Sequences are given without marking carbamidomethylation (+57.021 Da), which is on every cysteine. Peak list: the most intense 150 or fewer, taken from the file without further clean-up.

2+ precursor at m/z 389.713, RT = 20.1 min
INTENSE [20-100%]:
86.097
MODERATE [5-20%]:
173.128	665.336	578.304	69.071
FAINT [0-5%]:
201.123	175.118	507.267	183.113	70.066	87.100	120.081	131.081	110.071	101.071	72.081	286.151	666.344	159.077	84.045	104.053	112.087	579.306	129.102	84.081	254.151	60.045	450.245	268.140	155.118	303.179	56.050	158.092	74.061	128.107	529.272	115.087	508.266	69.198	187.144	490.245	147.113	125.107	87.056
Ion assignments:
S immonium: 60.045
Q-NH3 immonium: 84.045
L/I immonium: 86.097
L/I immonium 13C: 87.100
Q immonium: 101.071
R-NH3 immonium: 112.087
F immonium: 120.081
int SA-CO: 131.081
y1-NH3: 158.092
int SA: 159.077
a2: 173.128
y1: 175.118
b2-H2O: 183.113
b2: 201.123
b3-H2O: 254.151
y2-NH3: 286.151
y2: 303.179
y3: 450.245
y4-NH3: 490.245
y4: 507.267
y4 13C: 508.266
y5: 578.304
y5 13C: 579.306
y6: 665.336
y6 13C: 666.344
Candidate: ISAGFQR
Probability: 99%
Chemical formula: C34H55N11O10
Theoretical neutral mass: 777.4133 Da
Share of listed intensity explained: 89%
Cleavages seen: 6 of 6
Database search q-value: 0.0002
From protein: NADPH-dependent ferric-chelate reductase (yqjH, Q46871)
Residues: 28-34
Neutral mass: 777.411 Da

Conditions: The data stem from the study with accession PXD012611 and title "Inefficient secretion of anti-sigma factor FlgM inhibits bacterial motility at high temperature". Biological source: Escherichia coli. Conditions of this sample: run type: fraction series; material: cells; pool: peptides of all growth temperatures (37°C and 42°C); extract: high pH reversed-phase peptide fraction. Protease used: trypsin. These spectra were measured on Q Exactive.